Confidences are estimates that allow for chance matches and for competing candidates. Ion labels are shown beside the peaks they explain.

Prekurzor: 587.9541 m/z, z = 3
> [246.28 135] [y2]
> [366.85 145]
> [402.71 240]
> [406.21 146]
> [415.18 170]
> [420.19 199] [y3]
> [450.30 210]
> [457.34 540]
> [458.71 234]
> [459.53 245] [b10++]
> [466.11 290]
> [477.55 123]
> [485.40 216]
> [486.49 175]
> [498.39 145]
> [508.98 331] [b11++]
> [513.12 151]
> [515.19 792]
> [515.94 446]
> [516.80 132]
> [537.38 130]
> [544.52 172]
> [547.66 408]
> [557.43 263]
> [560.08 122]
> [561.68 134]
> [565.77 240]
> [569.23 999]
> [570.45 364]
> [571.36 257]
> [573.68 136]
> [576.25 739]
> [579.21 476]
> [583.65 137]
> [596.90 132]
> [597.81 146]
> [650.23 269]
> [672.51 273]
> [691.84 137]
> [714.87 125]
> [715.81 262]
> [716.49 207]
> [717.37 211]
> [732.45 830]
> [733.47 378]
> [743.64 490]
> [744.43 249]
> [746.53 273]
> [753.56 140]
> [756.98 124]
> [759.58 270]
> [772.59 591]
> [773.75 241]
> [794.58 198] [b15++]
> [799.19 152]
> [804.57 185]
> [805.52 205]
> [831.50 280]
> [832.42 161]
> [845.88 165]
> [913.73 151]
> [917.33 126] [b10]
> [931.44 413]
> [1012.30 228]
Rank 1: LSSVTAADTAVYYC[Propionamide]AR (0.40)
Measured neutral mass: 1760.840 Da

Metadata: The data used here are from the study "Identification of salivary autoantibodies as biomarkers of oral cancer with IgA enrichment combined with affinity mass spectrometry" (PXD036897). This one is from Homo sapiens. Peptides were produced with trypsin as the protease. The instrument in this experiment was LTQ Orbitrap XL; ions were fragmented by CID. Fragment m/z values are accurate only to about 0.5.